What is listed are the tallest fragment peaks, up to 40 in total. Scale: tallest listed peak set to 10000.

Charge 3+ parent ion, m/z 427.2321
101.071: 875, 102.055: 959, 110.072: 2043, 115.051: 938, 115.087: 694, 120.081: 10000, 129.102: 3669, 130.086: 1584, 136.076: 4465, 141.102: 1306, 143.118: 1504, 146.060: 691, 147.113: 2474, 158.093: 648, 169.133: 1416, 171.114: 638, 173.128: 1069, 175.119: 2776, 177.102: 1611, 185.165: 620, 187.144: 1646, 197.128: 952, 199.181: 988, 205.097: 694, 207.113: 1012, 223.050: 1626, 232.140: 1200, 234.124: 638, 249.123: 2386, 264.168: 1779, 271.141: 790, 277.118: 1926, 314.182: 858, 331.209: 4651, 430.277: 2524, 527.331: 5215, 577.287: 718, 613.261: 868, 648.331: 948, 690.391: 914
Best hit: FEAK[GG]YPVVGR
Confidence in the match: 99%
Formula: C59H90N16O16; Theoretical neutral mass: 1278.6721 Da; Precursor mass error: +1.9 ppm; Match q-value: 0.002; Source protein: Probable steroid-binding protein 3 (MP3, Q9SK39); Protein positions: 88-97; Organism: Arabidopsis thaliana
Peaks accounted for:
ion	m/z
imm E	102.055
imm F	120.081
imm Y	136.076
y1-NH3	158.093
int PV-CO	169.133
y1	175.119
int PV	197.128
y2	232.140
a2	249.123
y5^2	264.168
b2	277.118
y3-NH3	314.182
y3	331.209
y4	430.277
y5	527.331
y6	690.391

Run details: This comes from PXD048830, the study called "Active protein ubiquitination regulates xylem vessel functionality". The sample was prepared from Arabidopsis thaliana. Arabidopsis seedlings carrying inducible VND7-VP16-GR, vector control, and seiv6 or seiv9 suppressor mutants were treated with dexamethasone or DMSO for 6 h. Ubiquitinated peptides were enriched and profiled to see how VND7 induction changes ubiquitination and how seiv mutations disturb it. Urea lysis, filter-aided trypsin digestion, K-ε-GG immunoaffinity enrichment of ubiquitinated peptides, label-free; EASY-nLC 1200 C18 115 min gradient, Q Exactive Plus, data-dependent TOP15. Recorded for this sample: material: seedling; treatment: dexamethasone (DEX); dose: 10 uM; time: 6 h; medium: Murashige and Skoog medium; extract: ubiquitin remnant (K-ε-GG) peptide immunoprecipitation. Cleavage enzyme: trypsin. Instrument: Q Exactive Plus, HCD.